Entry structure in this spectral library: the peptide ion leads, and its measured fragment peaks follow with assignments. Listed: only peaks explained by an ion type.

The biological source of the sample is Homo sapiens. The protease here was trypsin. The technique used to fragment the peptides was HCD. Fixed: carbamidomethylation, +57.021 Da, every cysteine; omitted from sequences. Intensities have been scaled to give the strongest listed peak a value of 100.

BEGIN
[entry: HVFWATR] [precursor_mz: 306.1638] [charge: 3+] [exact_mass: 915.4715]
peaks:
{110.071, 56} [imm(H)]
{112.087, 3} [imm(R-NH3)]
{120.081, 20} [imm(F)]
{158.092, 21} [y1-NH3]
{159.091, 100} [imm(W)]
{173.091, 3} [AT internal]
{175.119, 55} [y1]
{209.139, 59} [a2]
{237.134, 55} [b2]
{258.154, 4} [y2-H2O]
{258.631, 3} [y4-NH3^2]
{259.139, 6} [y2-NH3]
{276.166, 66} [y2]
{329.192, 30} [y3-H2O]
{347.203, 69} [y3]
{366.192, 85} [b3-H2O]
{384.202, 13} [b3]
END
Certainty: 0.98

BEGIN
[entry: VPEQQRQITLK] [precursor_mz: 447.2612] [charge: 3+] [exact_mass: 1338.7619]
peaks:
{129.102, 9} [y1-H2O]
{130.086, 10} [y1-NH3]
{147.113, 16} [y1]
{169.133, 5} [a2]
{199.107, 5} [PE-CO internal]
{215.139, 1} [IT internal]
{227.102, 5} [PE internal]
{260.196, 8} [y2]
{355.161, 2} [PEQ internal]
{361.243, 4} [y3]
{414.238, 71} [y10^3]
{499.297, 2} [y8-NH3^2]
{507.804, 11} [y8^2]
{540.792, 2} [b9^2]
{572.326, 31} [y9^2]
{602.388, 1} [y5]
{611.846, 3} [y10-H2O^2]
{612.346, 3} [y10-NH3^2]
{620.852, 100} [y10^2]
{997.580, 2} [y8-NH3]
{1014.606, 3} [y8]
END
Certainty: 0.99